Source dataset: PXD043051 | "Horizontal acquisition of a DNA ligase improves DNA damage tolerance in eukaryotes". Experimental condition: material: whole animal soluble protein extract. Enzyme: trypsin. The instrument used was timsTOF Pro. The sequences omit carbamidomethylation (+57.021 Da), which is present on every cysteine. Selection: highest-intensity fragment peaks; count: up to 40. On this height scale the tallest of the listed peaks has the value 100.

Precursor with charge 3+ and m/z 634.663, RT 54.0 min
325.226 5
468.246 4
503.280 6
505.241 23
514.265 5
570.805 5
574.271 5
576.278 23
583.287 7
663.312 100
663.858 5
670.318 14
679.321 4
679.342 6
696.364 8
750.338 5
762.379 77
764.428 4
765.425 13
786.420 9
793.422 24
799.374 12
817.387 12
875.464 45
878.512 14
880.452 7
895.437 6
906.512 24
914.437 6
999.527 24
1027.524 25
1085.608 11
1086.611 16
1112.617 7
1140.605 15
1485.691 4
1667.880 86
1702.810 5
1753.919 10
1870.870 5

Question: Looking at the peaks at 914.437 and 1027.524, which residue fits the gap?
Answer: Between the peaks lies a gap of 113.087, matching leucine or isoleucine (L/I), for which the residue mass is 113.084.

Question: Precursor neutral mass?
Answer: The value is 1900.967 Da, the product of (m/z − 1.00728) and 3.

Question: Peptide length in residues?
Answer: Peptide length = 17 residues.

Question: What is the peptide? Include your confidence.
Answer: FSPNQKDPLIVSAGWDK (confidence 0.99)

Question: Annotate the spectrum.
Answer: [(505.241, "y(4)+"), (514.265, "b(9)++"), (570.805, "b(10)++"), (576.278, "y(5)+"), (583.287, "PNQKD internal"), (663.312, "y(6)+"), (663.858, "b(12)++"), (762.379, "y(7)+"), (799.374, "b(7)-H2O+"), (817.387, "b(7)+"), (875.464, "y(8)+"), (914.437, "b(8)+"), (999.527, "a(9)+"), (1027.524, "b(9)+"), (1085.608, "y(10)+"), (1112.617, "a(10)+"), (1140.605, "b(10)+"), (1667.880, "y(15)+")]

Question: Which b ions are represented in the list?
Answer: b7, b8, b9, b10 and b12.

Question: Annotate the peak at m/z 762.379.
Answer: The ion observed at m/z 762.379 is y(7)+. It represents the last 7 residues (VSAGWDK), charge 1+.

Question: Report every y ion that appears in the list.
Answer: y4, y5, y6, y7, y8, y10 and y15.

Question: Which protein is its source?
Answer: Small ribosomal subunit protein RACK1 (EDS130_LOCUS588, A0A813XEJ9, Adineta ricciae), residues 163 to 179 (other genes whose proteins hold it: 3).